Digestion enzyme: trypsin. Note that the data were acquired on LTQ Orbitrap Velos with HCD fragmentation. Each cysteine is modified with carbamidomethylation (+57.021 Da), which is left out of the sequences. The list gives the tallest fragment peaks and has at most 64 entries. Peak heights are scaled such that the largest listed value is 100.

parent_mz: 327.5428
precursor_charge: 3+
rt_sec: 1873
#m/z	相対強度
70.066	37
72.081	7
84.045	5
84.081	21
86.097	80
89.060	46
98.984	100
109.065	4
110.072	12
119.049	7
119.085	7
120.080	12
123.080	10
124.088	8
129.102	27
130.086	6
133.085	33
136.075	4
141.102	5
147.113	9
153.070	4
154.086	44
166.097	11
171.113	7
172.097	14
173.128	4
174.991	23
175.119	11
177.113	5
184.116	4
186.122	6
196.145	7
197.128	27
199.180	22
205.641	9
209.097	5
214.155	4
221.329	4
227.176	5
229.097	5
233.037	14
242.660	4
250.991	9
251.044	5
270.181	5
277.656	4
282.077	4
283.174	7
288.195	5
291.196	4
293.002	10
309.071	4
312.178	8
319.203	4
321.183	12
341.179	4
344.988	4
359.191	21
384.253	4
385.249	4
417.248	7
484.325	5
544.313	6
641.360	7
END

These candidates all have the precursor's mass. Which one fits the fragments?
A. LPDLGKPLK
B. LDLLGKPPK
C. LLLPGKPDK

LLLPGKPDK, candidate C. In terms of matched b and y ions, the counts are 1 for A, 2 for B and 6 for C.

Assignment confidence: confident
Fragment assignments:
mz,ion
70.066,Imm-P
84.081,Imm-K-NH3
86.097,Imm-L/I
129.102,y(1)-H2O
130.086,y(1)-NH3
147.113,y(1)
199.180,a(2)
227.176,b(2)
283.174,int PGK
312.178,y(6)-H2O²⁺
321.183,y(6)²⁺
341.179,y(3)-H2O
359.191,y(3)
544.313,y(5)
641.360,y(6)